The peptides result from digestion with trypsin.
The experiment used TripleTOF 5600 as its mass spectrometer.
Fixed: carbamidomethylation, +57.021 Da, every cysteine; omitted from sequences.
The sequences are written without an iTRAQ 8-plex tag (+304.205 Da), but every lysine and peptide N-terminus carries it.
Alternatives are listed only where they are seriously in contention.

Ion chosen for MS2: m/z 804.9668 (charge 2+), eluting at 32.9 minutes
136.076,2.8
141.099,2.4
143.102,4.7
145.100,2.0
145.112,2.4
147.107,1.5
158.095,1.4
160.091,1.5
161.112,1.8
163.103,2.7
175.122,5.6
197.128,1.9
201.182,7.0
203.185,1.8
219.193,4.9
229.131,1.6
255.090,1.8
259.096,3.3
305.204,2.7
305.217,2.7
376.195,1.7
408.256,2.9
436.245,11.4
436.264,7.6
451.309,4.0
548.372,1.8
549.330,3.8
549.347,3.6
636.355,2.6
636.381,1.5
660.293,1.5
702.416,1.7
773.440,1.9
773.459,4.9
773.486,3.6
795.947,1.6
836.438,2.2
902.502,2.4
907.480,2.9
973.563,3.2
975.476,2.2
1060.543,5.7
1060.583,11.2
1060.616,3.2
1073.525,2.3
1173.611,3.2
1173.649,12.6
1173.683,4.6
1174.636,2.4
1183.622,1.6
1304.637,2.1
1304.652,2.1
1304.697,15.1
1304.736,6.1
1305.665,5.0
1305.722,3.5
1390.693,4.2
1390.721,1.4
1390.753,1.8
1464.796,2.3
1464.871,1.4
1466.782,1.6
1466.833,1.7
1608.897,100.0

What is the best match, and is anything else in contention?
#1 MISAEAPVIFAR, probability 99%

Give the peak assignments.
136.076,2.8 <?>
141.099,2.4 <?>
143.102,4.7 <?>
145.100,2.0 <?>
145.112,2.4 <?>
147.107,1.5 <?>
158.095,1.4 <y1-NH3>
160.091,1.5 <?>
161.112,1.8 <?>
163.103,2.7 <?>
175.122,5.6 <y1>
197.128,1.9 <?>
201.182,7.0 <?>
203.185,1.8 <?>
219.193,4.9 <?>
229.131,1.6 <y2-NH3>
255.090,1.8 <?>
259.096,3.3 <?>
305.204,2.7 <?>
305.217,2.7 <?>
376.195,1.7 <y3-NH3>
408.256,2.9 <a1>
436.245,11.4 <b1>
436.264,7.6 <?>
451.309,4.0 <?>
548.372,1.8 <?>
549.330,3.8 <b2>
549.347,3.6 <?>
636.355,2.6 <?>
636.381,1.5 <b3>
660.293,1.5 <?>
702.416,1.7 <y6>
773.440,1.9 <?>
773.459,4.9 <y7>
773.486,3.6 <?>
795.947,1.6 <p-H2O++>
836.438,2.2 <b5>
902.502,2.4 <y8>
907.480,2.9 <b6>
973.563,3.2 <y9>
975.476,2.2 <?>
1060.543,5.7 <?>
1060.583,11.2 <y10>
1060.616,3.2 <?>
1073.525,2.3 <?>
1173.611,3.2 <?>
1173.649,12.6 <y11>
1173.683,4.6 <?>
1174.636,2.4 <?>
1183.622,1.6 <?>
1304.637,2.1 <?>
1304.652,2.1 <?>
1304.697,15.1 <?>
1304.736,6.1 <?>
1305.665,5.0 <?>
1305.722,3.5 <?>
1390.693,4.2 <?>
1390.721,1.4 <?>
1390.753,1.8 <?>
1464.796,2.3 <?>
1464.871,1.4 <?>
1466.782,1.6 <?>
1466.833,1.7 <?>
1608.897,100.0 <p>

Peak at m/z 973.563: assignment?
The ion y9 gives the peak at m/z 973.563; it corresponds to the last 9 residues (AEAPVIFAR), charge 1+.

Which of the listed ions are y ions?
y1, y6, y7, y8, y9, y10 and y11.

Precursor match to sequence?
Calculated m/z 804.9579 implies an error of +11.1 ppm.

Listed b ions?
b1, b2, b3, b5 and b6.